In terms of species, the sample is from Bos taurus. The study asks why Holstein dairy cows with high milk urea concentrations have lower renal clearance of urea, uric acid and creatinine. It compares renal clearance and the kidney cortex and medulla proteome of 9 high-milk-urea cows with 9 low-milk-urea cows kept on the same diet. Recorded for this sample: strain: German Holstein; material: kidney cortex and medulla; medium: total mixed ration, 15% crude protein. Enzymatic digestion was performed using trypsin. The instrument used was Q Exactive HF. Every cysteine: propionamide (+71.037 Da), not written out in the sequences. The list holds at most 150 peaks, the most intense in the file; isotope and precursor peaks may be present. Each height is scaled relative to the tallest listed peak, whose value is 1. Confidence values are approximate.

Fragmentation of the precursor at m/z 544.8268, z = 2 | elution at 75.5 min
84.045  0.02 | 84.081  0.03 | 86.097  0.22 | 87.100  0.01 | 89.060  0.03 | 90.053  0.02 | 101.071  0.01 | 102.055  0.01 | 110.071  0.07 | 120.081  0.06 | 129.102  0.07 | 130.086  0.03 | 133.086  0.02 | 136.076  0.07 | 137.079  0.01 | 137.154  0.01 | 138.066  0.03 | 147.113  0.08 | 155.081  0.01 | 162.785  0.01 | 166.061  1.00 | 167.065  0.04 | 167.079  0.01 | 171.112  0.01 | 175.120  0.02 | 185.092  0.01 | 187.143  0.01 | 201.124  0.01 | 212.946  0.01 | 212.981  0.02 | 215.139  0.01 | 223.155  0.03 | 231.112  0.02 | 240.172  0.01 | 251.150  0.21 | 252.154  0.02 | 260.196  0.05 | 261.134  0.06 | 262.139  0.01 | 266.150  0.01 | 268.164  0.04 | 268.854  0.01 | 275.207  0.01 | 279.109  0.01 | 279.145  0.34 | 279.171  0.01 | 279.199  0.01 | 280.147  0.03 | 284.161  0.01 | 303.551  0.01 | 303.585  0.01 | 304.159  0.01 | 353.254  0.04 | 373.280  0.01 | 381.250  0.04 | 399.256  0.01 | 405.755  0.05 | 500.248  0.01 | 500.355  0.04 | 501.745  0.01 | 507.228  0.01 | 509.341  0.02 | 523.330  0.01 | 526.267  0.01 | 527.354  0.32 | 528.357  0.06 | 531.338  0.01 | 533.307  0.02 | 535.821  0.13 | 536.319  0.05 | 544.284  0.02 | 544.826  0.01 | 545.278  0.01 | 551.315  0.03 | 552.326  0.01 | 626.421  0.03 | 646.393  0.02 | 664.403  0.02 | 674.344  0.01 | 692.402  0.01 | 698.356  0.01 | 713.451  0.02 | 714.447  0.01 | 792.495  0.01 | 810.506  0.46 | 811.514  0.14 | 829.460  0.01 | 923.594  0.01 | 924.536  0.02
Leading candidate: (+27.99)-HLPSVPGLLK - good
Modifications: formylation on the N-terminus
Mass error: +0.1 ppm
Matched intensity: 82%
Backbone bonds with an ion: 8 of 9
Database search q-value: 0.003
Source protein: Amine oxidase [flavin-containing] B (MAOB, P56560)
Observed mass: 1087.639 Da
Residues whose order the peaks leave open: P6-G7
Identified fragments: 84.081 [imm K-17], 86.097 [imm L/I], 87.100 [imm L/I+i], 110.071 [imm H], 129.102 [y1-18], 130.086 [y1-17], 138.066 [a1], 147.113 [y1], 155.081 [PG internal], 166.061 [b1], 167.065 [b1+i], 171.112 [GL internal], 185.092 [PS internal], 251.150 [a2], 252.154 [a2+i], 260.196 [y2], 261.134 [b2-18], 262.139 [b2-18+i], 266.150 [PSV-18 internal], 268.164 [PGL internal], 279.145 [b2], 280.147 [b2+i], 284.161 [PSV internal], 373.280 [y3], 381.250 [PGLL internal], 405.755 [y8^2], 527.354 [y5], 528.357 [y5+i], 535.821 [precursor-18^2], 536.319 [precursor-18^2+i], 544.826 [precursor^2], 551.315 [PSVPGL internal], 626.421 [y6], 698.356 [b7-18], 713.451 [y7], 792.495 [y8-18], 810.506 [y8], 811.514 [y8+i], 829.460 [b8], 923.594 [y9], 924.536 [b9-18]